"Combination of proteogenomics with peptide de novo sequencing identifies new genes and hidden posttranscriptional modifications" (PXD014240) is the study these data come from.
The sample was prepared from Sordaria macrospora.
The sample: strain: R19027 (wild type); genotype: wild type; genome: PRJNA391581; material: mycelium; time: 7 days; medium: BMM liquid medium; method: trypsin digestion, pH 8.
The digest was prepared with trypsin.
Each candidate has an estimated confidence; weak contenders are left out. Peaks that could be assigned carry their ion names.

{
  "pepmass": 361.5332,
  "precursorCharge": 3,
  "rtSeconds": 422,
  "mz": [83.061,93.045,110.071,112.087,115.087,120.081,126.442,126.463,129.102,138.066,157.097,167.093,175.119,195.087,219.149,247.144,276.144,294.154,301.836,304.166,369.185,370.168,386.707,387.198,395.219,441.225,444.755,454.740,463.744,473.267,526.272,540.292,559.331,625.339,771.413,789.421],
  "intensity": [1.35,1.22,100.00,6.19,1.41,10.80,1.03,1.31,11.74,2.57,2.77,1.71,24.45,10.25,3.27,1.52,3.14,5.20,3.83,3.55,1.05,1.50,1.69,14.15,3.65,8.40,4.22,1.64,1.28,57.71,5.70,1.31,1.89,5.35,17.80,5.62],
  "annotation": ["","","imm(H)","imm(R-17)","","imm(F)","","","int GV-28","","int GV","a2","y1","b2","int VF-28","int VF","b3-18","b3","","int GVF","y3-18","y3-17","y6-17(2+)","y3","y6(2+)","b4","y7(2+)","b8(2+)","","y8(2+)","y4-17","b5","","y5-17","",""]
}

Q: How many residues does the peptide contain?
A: A total of 9 residues.

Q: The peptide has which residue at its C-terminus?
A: Arginine, R.

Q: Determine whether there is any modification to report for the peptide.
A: No reportable modification.

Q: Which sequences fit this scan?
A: HGVFVRPDR (99%)

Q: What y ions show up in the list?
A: y1, y3, y6, y7 and y8.

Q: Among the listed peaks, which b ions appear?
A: b2, b3, b4, b5 and b8.

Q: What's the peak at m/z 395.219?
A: m/z 395.219, ion y6(2+), the last 6 residues (FVRPDR), charge 2+.

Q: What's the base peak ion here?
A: For m/z 110.071, the assignment is imm(H): the immonium ion of histidine.